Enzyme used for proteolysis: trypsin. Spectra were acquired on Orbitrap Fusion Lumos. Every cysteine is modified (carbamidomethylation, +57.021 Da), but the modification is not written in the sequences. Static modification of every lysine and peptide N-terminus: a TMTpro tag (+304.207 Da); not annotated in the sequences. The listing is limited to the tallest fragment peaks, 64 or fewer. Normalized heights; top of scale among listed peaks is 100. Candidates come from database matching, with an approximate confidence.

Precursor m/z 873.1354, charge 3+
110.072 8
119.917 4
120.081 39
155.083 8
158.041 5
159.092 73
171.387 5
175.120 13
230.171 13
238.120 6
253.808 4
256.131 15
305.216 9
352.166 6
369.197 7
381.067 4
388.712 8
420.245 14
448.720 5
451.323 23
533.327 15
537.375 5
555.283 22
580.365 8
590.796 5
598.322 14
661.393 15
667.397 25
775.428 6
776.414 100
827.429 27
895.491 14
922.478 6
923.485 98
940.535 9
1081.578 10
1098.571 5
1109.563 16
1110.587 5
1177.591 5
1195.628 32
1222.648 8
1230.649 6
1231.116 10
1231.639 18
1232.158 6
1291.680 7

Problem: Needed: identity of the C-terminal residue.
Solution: It is lysine (K).

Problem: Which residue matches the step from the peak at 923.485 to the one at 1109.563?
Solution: Gap of 186.078 observed, consistent with residue mass 186.079 for tryptophan (W).

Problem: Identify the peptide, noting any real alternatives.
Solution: DIQDFWISLPGTLCSEK
Probability: 0.99

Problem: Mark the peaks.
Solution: 120.08 imm(F), 155.08 internal-PG, 159.09 imm(W), 238.12 internal-PGT-H2O, 256.13 internal-PGT, 305.22 tag ion, 420.25 b1, 451.32 y1, 533.33 b2, 580.37 y2, 598.32 y8^2+, 661.39 b3, 667.40 y3, 776.41 b4, 827.43 y4, 895.49 a5, 923.49 b5, 1109.56 b6, 1195.63 y8, 1222.65 b7, 1291.68 b8-H2O

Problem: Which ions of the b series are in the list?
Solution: b1, b2, b3, b4, b5, b6 and b7.